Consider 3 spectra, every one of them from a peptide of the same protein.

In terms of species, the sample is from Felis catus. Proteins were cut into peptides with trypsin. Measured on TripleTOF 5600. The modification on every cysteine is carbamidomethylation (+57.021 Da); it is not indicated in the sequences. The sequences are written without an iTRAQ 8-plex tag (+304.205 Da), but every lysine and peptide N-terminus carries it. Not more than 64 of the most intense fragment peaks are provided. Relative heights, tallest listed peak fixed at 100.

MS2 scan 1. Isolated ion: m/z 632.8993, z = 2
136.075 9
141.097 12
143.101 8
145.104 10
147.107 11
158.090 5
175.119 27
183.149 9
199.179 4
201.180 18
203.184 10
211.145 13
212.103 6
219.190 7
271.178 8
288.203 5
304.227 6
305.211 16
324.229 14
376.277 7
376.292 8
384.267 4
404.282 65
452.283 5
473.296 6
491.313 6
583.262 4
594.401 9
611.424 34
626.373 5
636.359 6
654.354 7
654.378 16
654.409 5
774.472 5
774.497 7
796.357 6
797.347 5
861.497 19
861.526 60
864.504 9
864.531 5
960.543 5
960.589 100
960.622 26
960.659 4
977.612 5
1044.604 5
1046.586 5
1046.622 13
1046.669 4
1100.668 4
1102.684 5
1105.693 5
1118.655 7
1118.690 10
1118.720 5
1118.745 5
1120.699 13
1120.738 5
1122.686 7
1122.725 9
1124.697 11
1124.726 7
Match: VSYPLLIR (prob. 99%)
Ion assignments:
136.075 9 immonium Y
141.097 12 ?
143.101 8 ?
145.104 10 ?
147.107 11 ?
158.090 5 y1-NH3
175.119 27 y1
183.149 9 ?
199.179 4 ?
201.180 18 ?
203.184 10 ?
211.145 13 ?
212.103 6 ?
219.190 7 ?
271.178 8 y2-NH3
288.203 5 y2
304.227 6 ?
305.211 16 tag ion
324.229 14 internal PLL
376.277 7 ?
376.292 8 a1
384.267 4 y3-NH3
404.282 65 b1
452.283 5 ?
473.296 6 b2-H2O
491.313 6 b2
583.262 4 ?
594.401 9 y5-NH3
611.424 34 y5
626.373 5 a3
636.359 6 b3-H2O
654.354 7 ?
654.378 16 b3
654.409 5 ?
774.472 5 ?
774.497 7 y6
796.357 6 ?
797.347 5 ?
861.497 19 ?
861.526 60 y7
864.504 9 b5
864.531 5 ?
960.543 5 ?
960.589 100 ?
960.622 26 ?
960.659 4 ?
977.612 5 b6
1044.604 5 ?
1046.586 5 ?
1046.622 13 ?
1046.669 4 ?
1100.668 4 ?
1102.684 5 ?
1105.693 5 ?
1118.655 7 ?
1118.690 10 ?
1118.720 5 ?
1118.745 5 ?
1120.699 13 ?
1120.738 5 ?
1122.686 7 ?
1122.725 9 ?
1124.697 11 ?
1124.726 7 ?

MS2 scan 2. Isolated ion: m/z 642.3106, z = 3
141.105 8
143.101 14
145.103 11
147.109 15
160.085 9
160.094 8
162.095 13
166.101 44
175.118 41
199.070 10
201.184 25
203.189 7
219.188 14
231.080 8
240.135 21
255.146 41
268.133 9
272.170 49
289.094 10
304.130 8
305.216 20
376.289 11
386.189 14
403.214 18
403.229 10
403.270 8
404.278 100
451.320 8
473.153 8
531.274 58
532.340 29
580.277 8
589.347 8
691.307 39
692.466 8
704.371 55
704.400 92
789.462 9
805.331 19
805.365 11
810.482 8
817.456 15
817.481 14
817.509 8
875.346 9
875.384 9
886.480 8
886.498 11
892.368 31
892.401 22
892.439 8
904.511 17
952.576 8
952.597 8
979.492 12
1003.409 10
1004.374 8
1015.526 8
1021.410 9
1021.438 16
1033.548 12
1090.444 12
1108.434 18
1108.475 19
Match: VQGDLSESNCGAMPR (prob. 99%)
Ion assignments:
141.105 8 ?
143.101 14 ?
145.103 11 ?
147.109 15 ?
160.085 9 ?
160.094 8 ?
162.095 13 ?
166.101 44 ?
175.118 41 y1
199.070 10 ?
201.184 25 ?
203.189 7 ?
219.188 14 ?
231.080 8 ?
240.135 21 ?
255.146 41 y2-NH3
268.133 9 ?
272.170 49 y2
289.094 10 internal CGA
304.130 8 ?
305.216 20 ?
376.289 11 a1
386.189 14 y3-NH3
403.214 18 y3
403.229 10 ?
403.270 8 ?
404.278 100 b1
451.320 8 ?
473.153 8 ?
531.274 58 y5
532.340 29 b2
580.277 8 ?
589.347 8 ?
691.307 39 y6
692.466 8 ?
704.371 55 ?
704.400 92 b4
789.462 9 ?
805.331 19 y7
805.365 11 ?
810.482 8 ?
817.456 15 ?
817.481 14 b5
817.509 8 ?
875.346 9 y8-NH3
875.384 9 ?
886.480 8 ?
886.498 11 b6-H2O
892.368 31 y8
892.401 22 ?
892.439 8 ?
904.511 17 b6
952.576 8 ?
952.597 8 ?
979.492 12 ?
1003.409 10 y9-H2O
1004.374 8 y9-NH3
1015.526 8 b7-H2O
1021.410 9 y9
1021.438 16 ?
1033.548 12 b7
1090.444 12 y10-H2O
1108.434 18 y10
1108.475 19 ?

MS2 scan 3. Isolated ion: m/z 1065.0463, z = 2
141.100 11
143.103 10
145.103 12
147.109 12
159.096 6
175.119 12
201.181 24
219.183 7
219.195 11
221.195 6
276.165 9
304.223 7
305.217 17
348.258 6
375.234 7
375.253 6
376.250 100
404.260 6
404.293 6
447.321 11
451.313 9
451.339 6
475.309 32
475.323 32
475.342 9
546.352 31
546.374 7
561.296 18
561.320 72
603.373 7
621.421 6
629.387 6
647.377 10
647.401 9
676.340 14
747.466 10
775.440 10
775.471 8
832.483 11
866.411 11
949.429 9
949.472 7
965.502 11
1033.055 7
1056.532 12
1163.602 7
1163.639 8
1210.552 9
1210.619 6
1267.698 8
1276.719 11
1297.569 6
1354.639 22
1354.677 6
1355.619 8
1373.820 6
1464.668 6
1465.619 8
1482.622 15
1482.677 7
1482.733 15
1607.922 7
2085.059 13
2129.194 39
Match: AVATQGSFNSWDWVTR (prob. 99%)
Ion assignments:
141.100 11 ?
143.103 10 ?
145.103 12 ?
147.109 12 ?
159.096 6 ?
175.119 12 y1
201.181 24 ?
219.183 7 ?
219.195 11 ?
221.195 6 ?
276.165 9 y2
304.223 7 ?
305.217 17 ?
348.258 6 a1
375.234 7 y3
375.253 6 ?
376.250 100 b1
404.260 6 ?
404.293 6 ?
447.321 11 a2
451.313 9 ?
451.339 6 ?
475.309 32 ?
475.323 32 b2
475.342 9 ?
546.352 31 b3
546.374 7 ?
561.296 18 ?
561.320 72 y4
603.373 7 ?
621.421 6 ?
629.387 6 b4-H2O
647.377 10 ?
647.401 9 b4
676.340 14 y5
747.466 10 a5
775.440 10 ?
775.471 8 b5
832.483 11 b6
866.411 11 ?
949.429 9 ?
949.472 7 ?
965.502 11 ?
1033.055 7 ?
1056.532 12 parent-NH3(2+)
1163.602 7 b9-NH3
1163.639 8 ?
1210.552 9 y9
1210.619 6 ?
1267.698 8 ?
1276.719 11 ?
1297.569 6 ?
1354.639 22 y11
1354.677 6 ?
1355.619 8 ?
1373.820 6 ?
1464.668 6 y12-H2O
1465.619 8 ?
1482.622 15 ?
1482.677 7 y12
1482.733 15 ?
1607.922 7 ?
2085.059 13 ?
2129.194 39 ?

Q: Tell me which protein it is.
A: Contactin associated protein 1 (CNTNAP1, A0ABI7X5W1).

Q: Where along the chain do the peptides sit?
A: AVATQGSFNSWDWVTR (83-98), VSYPLLIR (469-476), VQGDLSESNCGAMPR (1240-1254).

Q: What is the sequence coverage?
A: 3% of the protein: 39 of 1381 residues.